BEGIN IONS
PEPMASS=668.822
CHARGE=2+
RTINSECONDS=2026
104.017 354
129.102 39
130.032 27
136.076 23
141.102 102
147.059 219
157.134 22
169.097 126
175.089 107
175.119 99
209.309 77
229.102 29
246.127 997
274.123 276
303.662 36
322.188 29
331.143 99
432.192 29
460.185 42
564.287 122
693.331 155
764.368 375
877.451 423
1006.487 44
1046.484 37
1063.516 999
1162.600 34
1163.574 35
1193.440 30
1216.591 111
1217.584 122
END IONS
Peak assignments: y1 +R = 175.12 | y2 +F = 322.19 | y4 +NQ = 564.29 | y5 +E = 693.33 | y6 +A = 764.37 | y7 +L = 877.45 | y8 +E = 1006.49 | y9 +G = 1063.52 | b2 +C[+71.0371]V = 274.12 | b3 +G = 331.14 | b4 +E = 460.19 | y9-NH3 = 1046.48 | a1 = 147.06 | a2 = 246.13 | a4 = 432.19
Hits: {"C[+71.0371]VGELAENQFR": "75%"}
Observed mass: 1335.629 Da

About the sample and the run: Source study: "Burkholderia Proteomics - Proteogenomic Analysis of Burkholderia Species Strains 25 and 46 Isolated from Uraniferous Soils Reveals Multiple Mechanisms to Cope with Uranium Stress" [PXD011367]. The material is from Burkholderia sp. H5.7(2011). Sample conditions: strain: SRS-46; genome: SAMN08567954; material: cells; treatment: untreated (no uranium); dose: 0 µM uranium; time: 1 day; medium: 4 M medium with 0.04% yeast extract. Digestion was done with trypsin. Source instrument: Q Exactive.